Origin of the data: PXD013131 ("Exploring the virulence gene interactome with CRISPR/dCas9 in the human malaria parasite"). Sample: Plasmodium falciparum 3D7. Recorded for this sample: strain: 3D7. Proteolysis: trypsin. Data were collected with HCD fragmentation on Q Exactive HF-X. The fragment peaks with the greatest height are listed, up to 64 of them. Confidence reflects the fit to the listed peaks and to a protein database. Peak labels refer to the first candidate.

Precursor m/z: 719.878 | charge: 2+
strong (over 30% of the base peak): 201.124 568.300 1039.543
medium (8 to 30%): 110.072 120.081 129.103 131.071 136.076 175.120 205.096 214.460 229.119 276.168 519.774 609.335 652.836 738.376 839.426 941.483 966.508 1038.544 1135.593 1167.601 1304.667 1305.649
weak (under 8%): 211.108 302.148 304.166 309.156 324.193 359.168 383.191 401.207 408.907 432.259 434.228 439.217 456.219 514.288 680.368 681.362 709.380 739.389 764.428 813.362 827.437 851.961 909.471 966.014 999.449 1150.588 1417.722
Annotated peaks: 120.081: imm F, 175.120: y1, 201.124: internal SI, 205.096: b2, 276.168: a3, 304.166: b3, 309.156: internal PPN, 519.774: y9^2, 568.300: y10^2, 609.335: y5, 680.368: y6, 827.437: y7, 941.483: y8, 1038.544: y9, 1039.543: y9 isotope, 1135.593: y10
Shortlist:
  FGVPPNFASFSIR: 99%
Chemical formula: C69H99N17O17; Calculated mass: 1437.7405 Da; Protein: V-type proton ATPase subunit C (PF3D7_0106100, Q8I280); Protein positions: 322-334; Protein's organism: Plasmodium falciparum; Precursor neutral mass: 1437.741 Da